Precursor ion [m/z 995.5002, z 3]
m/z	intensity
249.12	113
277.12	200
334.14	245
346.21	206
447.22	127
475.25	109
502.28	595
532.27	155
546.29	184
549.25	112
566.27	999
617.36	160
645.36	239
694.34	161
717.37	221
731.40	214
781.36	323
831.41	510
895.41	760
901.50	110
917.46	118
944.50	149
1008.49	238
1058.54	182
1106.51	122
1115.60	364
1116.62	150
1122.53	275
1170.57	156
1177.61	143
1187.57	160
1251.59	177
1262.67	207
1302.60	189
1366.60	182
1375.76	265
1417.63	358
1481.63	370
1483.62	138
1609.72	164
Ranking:
* VVFEGLKGGLDFLKDDENINSQPFM(+15.99)R 99%
Modified residues: oxidation on M25
Calculated mass: 2983.4750 Da
Error: +1.3 ppm
Matched intensity: 89%
Backbone bonds with an ion: 17 of 25
Precursor neutral mass: 2983.479 Da
Residues whose order the peaks leave open: V1-F3, G8-D11, P23-R26
Assignments:
- y4, 566.27
- y5, 694.34
- y6, 781.36
- y7, 895.41
- y8, 1008.49
- y9, 1122.53
- y10, 1251.59
- y11, 1366.60
- y12, 1481.63
- y13, 1609.72
- y19(2+), 1106.51
- y20(2+), 1170.57
- b3, 346.21
- b4, 475.25
- b5, 532.27
- b6, 645.36
- b11, 1115.60
- b12, 1262.67
- b13, 1375.76
- y4-CH4SO, 502.28
- y4-NH3, 549.25
- y6-CH4SO, 717.37
- y7-CH4SO, 831.41
- y8-CH4SO, 944.50
- y9-CH4SO, 1058.54
- y10-CH4SO, 1187.57
- y11-CH4SO, 1302.60
- y12-CH4SO, 1417.63
- a6, 617.36
- internal FE-CO, 249.12
- internal FE, 277.12
- internal FEG, 334.14
- internal FEGL, 447.22

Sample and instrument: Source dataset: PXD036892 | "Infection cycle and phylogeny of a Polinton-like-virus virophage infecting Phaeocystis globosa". Experimental condition: method: Q Exactive HF. enzyme=trypsin. The method of fragmentation was HCD.